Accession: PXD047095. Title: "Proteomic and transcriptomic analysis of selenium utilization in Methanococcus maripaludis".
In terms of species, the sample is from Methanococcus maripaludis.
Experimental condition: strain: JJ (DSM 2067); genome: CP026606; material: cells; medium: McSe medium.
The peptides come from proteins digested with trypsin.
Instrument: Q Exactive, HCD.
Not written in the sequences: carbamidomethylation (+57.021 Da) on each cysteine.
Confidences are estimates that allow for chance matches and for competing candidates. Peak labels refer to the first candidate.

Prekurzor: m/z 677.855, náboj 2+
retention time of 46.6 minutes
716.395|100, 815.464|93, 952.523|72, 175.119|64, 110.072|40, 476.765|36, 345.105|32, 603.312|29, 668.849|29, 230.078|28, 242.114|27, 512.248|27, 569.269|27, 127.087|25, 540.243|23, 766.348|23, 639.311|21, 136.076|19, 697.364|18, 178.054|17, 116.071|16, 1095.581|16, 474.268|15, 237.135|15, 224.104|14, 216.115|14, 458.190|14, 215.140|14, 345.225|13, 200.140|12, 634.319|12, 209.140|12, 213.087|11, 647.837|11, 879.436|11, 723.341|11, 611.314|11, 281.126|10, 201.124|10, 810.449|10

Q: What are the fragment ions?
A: y1 (175.119); y3 (345.225); y4 (474.268); y5 (603.312); y6 (716.395); y7 (815.464); y8 (952.523); y8++ (476.765); y9 (1095.581); b5 (540.243); b6 (639.311); b3-H2O (242.114); a5 (512.248); a6 (611.314); p-H2O++ (668.849); internal-HV-CO (209.140); internal-HV (237.135); internal-E[+14.0157]H (281.126); imm. H (110.072)

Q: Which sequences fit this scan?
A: GTTE[+14.0157]HVIEEVAR (prob. 90%)